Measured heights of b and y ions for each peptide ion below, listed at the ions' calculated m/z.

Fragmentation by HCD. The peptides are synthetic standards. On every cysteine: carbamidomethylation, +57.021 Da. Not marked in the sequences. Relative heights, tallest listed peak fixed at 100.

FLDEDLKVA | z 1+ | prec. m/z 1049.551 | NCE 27
261.160	7	b(2)
317.218	19	y(3)
376.187	13	b(3)
430.302	11	y(4)
505.229	9	b(4)
545.329	6	y(5)
620.256	48	b(5)
674.372	5	y(6)
733.340	43	b(6)
789.399	4	y(7)
861.435	26	b(7)
960.504	100	b(8)

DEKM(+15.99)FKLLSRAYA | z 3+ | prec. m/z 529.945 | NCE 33
245.077	34	b(2)
253.118	10	y(2)
340.690	5	y(6)^2
373.172	18	b(3)
397.232	10	y(7)^2
398.189	10	b(6)^2
454.731	23	b(7)^2
461.279	10	y(8)^2
480.257	9	y(4)
511.273	3	b(8)^2
520.207	7	b(4)
534.814	5	y(9)^2
567.289	83	y(5)
608.331	18	y(10)^2
632.840	1	b(10)^2
667.276	10	b(5)
672.379	28	y(11)^2
680.373	100	y(6)
736.900	4	y(12)^2
749.890	2	b(12)^2
793.457	58	y(7)
908.455	1	b(7)
921.552	4	y(8)
1068.620	3	y(9)

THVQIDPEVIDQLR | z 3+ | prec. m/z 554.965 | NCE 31
175.119	9	y(1)
239.114	21	b(2)
288.203	6	y(2)
322.690	8	y(5)^2
338.182	21	b(3)
347.680	3	b(6)^2
372.224	2	y(6)^2
396.206	9	b(7)^2
416.262	28	y(3)
466.241	36	b(4)
485.272	24	y(8)^2
531.289	70	y(4)
579.325	23	b(5)
644.373	100	y(5)
694.352	81	b(6)
743.441	57	y(6)
791.405	6	b(7)
872.484	13	y(7)
920.447	58	b(8)
969.536	27	y(8)
1019.516	16	b(9)

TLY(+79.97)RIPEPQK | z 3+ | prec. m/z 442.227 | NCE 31
147.113	40	y(1)
186.616	2	y(3)^2
215.139	18	b(2)
275.171	11	y(2)
299.663	17	y(5)^2
307.639	11	b(4)^2
364.181	3	b(5)^2
372.224	99	y(3)
412.707	9	b(6)^2
434.256	2	y(7)^2
477.228	9	b(7)^2
501.267	2	y(4)
525.755	2	b(8)^2
555.771	100	y(8)^2
598.320	46	y(5)
612.313	63	y(9)^2
614.270	20	b(4)
727.354	16	b(5)
824.407	9	b(6)
953.449	25	b(7)

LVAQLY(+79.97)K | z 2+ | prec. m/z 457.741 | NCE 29
147.113	4	y(1)
213.160	24	b(2)
284.197	2	b(3)
351.665	1	y(5)^2
390.142	19	y(2)
401.199	1	y(6)^2
503.227	28	y(3)
631.285	5	y(4)
702.322	100	y(5)
801.391	17	y(6)

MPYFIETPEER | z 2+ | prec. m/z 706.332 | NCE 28
175.119	8	y(1)
229.101	19	b(2)
304.162	18	y(2)
392.164	62	b(3)
433.204	2	y(3)
437.219	2	y(7)^2
510.753	2	y(8)^2
530.257	36	y(4)
539.232	33	b(4)
592.285	6	y(9)^2
631.305	51	y(5)
640.812	71	y(10)^2
652.316	15	b(5)
760.347	100	y(6)
781.359	9	b(6)
873.431	98	y(7)
882.407	4	b(7)
1020.500	89	y(8)
1108.502	2	b(9)
1183.563	56	y(9)
1280.616	16	y(10)

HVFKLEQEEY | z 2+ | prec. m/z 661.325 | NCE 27
182.081	29	y(1)
237.135	100	b(2)
311.124	9	y(2)
377.716	2	b(6)^2
384.203	14	b(3)
440.166	5	y(3)
441.745	7	b(7)^2
506.267	40	b(8)^2
512.298	7	b(4)
568.225	6	y(4)
570.788	83	b(9)^2
625.382	10	b(5)
754.425	19	b(6)
810.352	4	y(6)
882.483	19	b(7)
938.447	9	y(7)
1011.526	25	b(8)
1085.515	100	y(8)
1140.568	9	b(9)
1184.583	28	y(9)

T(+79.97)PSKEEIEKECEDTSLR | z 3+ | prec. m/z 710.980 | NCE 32
175.119	32	y(1)
375.235	14	y(3)
476.283	45	y(4)
569.264	43	y(9)^2
591.310	45	y(5)
633.785	14	y(10)^2
690.327	18	y(11)^2
720.352	40	y(6)
754.849	29	y(12)^2
819.370	64	y(13)^2
880.383	100	y(7)
883.417	77	y(14)^2
926.933	41	y(15)^2
975.460	35	y(16)^2
1009.425	84	y(8)
1137.521	30	y(9)
1266.563	12	y(10)

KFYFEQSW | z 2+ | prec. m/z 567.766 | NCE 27
205.097	100	y(1)
276.171	11	b(2)
292.129	96	y(2)
358.176	3	b(5)^2
420.188	10	y(3)
422.205	5	b(6)^2
439.234	26	b(3)
465.721	4	b(7)^2
549.230	4	y(4)
586.302	26	b(4)
696.299	6	y(5)
715.345	31	b(5)
843.404	49	b(6)
859.362	3	y(6)
930.436	70	b(7)

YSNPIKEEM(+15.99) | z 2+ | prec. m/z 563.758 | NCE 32
166.053	22	y(1)
251.103	22	b(2)
295.096	4	y(2)
365.146	6	b(3)
381.689	38	y(6)^2
424.138	3	y(3)
438.710	5	y(7)^2
462.198	2	b(4)
552.233	44	y(4)
575.282	1	b(5)
665.317	16	y(5)
762.370	100	y(6)
832.420	2	b(7)
876.413	16	y(7)
961.463	4	b(8)
963.445	12	y(8)

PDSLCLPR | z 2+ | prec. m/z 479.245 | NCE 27
175.119	3	y(1)
213.087	45	b(2)
272.172	19	y(2)
300.119	23	b(3)
385.256	15	y(3)
413.203	5	b(4)
545.286	58	y(4)
573.234	4	b(5)
658.370	22	y(5)
686.318	3	b(6)
745.403	100	y(6)
860.429	95	y(7)